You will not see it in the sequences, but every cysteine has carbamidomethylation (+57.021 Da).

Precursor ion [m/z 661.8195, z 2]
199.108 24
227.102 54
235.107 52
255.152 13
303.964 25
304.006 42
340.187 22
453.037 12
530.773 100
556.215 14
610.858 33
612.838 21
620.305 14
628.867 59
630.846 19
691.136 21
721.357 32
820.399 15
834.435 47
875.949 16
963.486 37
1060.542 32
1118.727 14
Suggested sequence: DFPELTMEVGGK
Confidence: 0.90
Also possible: none in contention
Modified residues: none
Molecular formula: C58H91N13O20S
Monoisotopic mass: 1321.6224 Da
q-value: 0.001
Order not fixed by the main ion series: D1-F2, M7-K12
Peak identities:
ion	m/z
internal PE-CO	199.108
internal PE	227.102
a2	235.107
internal PEL	340.187
y10 2+	530.773
y6	620.305
y7	721.357
y8	834.435
y9	963.486
y10	1060.542

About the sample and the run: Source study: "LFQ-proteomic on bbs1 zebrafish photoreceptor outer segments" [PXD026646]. Organism(s): Danio rerio. Conditions of this sample: material: photoreceptor outer segments (retina); genotype: wild type sibling; time: adult, 5 months; extract: sucrose gradient enriched outer segments. Protein digestion was performed with trypsin. Spectra were recorded on Q Exactive HF using HCD fragmentation.